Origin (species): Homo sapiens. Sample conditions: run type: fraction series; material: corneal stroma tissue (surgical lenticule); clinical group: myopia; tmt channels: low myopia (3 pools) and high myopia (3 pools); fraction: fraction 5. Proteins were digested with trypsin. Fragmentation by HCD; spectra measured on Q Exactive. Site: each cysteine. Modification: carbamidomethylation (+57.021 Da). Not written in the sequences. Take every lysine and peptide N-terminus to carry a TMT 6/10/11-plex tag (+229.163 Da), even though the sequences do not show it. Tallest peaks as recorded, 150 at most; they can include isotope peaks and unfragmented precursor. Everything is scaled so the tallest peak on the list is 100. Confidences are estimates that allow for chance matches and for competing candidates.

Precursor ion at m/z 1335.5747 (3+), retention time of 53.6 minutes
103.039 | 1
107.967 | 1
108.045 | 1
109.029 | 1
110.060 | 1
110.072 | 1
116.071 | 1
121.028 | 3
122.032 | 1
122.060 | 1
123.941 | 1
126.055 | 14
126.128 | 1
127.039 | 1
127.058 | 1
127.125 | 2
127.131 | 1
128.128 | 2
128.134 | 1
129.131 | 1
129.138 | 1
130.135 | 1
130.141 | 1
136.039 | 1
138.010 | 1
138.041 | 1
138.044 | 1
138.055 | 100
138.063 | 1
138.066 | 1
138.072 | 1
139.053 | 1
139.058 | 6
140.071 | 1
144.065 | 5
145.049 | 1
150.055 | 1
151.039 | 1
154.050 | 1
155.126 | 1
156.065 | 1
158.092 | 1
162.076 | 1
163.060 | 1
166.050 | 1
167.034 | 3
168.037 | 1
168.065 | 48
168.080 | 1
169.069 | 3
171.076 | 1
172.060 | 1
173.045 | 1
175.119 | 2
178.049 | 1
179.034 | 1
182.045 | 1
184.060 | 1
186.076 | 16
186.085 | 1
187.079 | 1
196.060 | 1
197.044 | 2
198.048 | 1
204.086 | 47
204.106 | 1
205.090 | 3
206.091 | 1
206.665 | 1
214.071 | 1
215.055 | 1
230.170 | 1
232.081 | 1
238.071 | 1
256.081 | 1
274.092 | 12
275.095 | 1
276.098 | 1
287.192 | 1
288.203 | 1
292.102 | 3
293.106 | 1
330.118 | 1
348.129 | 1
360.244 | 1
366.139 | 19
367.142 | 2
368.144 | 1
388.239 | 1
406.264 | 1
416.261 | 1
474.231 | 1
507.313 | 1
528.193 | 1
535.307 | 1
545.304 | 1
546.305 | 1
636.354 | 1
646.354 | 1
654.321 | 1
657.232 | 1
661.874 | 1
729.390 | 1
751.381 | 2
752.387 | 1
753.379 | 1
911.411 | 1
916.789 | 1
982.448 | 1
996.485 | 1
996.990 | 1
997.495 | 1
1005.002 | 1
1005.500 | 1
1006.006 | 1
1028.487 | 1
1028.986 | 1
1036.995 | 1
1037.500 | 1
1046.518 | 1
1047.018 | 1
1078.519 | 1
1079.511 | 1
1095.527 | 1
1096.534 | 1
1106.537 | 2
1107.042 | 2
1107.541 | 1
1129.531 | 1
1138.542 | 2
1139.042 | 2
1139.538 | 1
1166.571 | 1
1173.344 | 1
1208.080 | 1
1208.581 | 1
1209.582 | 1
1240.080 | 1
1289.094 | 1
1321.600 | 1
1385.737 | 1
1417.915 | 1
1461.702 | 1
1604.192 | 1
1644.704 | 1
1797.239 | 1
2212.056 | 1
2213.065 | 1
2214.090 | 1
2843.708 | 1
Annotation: -
Call: no peptide assigned